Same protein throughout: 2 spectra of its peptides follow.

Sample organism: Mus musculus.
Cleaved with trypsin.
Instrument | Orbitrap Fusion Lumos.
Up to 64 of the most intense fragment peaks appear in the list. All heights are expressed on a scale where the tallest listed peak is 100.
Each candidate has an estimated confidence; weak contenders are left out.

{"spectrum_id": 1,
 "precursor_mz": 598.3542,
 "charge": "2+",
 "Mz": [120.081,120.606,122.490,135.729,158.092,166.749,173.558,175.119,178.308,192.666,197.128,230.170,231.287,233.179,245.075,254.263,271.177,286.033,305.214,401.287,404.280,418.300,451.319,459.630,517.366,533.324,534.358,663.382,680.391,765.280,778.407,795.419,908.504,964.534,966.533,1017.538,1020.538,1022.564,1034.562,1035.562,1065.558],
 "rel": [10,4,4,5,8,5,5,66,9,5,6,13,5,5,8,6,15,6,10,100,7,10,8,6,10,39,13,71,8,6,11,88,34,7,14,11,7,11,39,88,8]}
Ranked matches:
#1 [TMTpro]-LN[Deamidated]FDLLR, almost certain
What each peak is: 120.081 is Imm-F; 158.092 is y(1)-NH3; 175.119 is y(1); 271.177 is y(2)-NH3; 305.214 is tag ion; 401.287 is y(3); 418.300 is b(1); 533.324 is b(2); 663.382 is y(5); 680.391 is b(3); 778.407 is y(6); 795.419 is b(4); 908.504 is b(5)

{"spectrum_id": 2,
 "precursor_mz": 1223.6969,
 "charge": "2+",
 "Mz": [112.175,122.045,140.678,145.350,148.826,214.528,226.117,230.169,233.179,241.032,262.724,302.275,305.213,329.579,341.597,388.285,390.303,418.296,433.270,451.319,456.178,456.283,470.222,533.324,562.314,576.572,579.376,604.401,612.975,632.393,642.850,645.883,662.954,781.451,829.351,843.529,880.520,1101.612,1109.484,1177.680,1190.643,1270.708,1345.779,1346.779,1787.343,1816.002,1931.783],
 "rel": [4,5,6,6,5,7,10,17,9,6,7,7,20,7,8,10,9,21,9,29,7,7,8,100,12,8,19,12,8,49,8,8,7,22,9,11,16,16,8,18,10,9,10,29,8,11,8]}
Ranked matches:
#1 [TMTpro]-LDVPISGDPAPTVVW[Oxidation]QK[TMTpro], highly likely
What each peak is: 305.213 is tag ion; 390.303 is a(1); 418.296 is b(1); 451.319 is y(1); 470.222 is internal PISGD; 533.324 is b(2); 579.376 is y(2); 604.401 is a(3); 632.393 is b(3); 781.451 is y(3); 880.520 is y(4); 1101.612 is b(8); 1177.680 is y(7); 1345.779 is y(9)

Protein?
Myosin-binding protein C, cardiac-type (Mybpc3, O70468).

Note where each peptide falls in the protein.
LDVPISGDPAPTVVWQK (665-681), LNFDLLR (817-823).

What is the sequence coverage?
covered=24; length=1270 residues; coverage=2%